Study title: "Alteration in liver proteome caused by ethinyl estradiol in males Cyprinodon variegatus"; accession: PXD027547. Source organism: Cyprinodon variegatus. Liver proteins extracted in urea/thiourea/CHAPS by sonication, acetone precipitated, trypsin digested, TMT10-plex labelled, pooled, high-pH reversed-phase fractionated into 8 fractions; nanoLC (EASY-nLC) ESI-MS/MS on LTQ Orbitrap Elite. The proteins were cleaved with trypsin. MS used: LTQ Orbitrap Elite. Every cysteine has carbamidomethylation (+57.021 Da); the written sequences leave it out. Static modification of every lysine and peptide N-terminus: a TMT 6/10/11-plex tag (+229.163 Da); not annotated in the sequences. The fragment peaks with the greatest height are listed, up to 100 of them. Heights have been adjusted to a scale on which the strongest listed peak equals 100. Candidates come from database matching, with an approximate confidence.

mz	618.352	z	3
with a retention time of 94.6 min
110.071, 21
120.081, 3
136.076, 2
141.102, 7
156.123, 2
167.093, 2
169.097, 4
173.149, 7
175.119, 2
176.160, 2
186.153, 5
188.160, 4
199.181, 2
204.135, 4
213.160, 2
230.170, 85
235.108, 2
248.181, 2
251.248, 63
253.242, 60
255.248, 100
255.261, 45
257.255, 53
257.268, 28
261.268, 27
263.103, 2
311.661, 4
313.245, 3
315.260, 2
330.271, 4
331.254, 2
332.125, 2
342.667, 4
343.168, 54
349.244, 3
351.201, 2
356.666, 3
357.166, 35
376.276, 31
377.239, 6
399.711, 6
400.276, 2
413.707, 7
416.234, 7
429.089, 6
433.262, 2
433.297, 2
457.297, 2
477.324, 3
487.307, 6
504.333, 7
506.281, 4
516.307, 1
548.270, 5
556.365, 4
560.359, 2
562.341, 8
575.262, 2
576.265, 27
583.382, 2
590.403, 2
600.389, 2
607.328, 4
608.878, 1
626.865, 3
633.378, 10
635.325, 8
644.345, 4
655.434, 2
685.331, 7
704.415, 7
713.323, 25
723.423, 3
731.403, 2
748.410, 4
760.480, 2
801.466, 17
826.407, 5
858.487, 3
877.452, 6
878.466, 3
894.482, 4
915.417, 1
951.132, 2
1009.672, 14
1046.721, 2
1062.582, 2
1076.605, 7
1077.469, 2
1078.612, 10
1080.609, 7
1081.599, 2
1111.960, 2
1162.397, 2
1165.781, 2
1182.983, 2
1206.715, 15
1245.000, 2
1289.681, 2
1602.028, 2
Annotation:
* 110.071 = immonium H
* 230.170 = intact tag
* 357.166 = b4^2
* 376.276 = y1
* 413.707 = b5^2
* 416.234 = b2
* 487.307 = y2-H2O
* 548.270 = a3
* 562.341 = y3
* 576.265 = b3
* 633.378 = y4
* 685.331 = a4
* 704.415 = y5
* 713.323 = b4
* 801.466 = y6
* 826.407 = b5
ID: ADCHILIPAAGEK
Estimated probability: 99%
Modifications: only the fixed ones
Molecular formula: C76[13C]8H139N19[15N]2O23S
Calculated monoisotopic mass: 1852.0282 Da
Backbone bonds with an ion: 9 of 12
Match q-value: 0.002
Measured neutral mass: 1852.034 Da
Termini: one end was not made by the enzyme
Order not shown by the fragments: A1-D2, G11-E12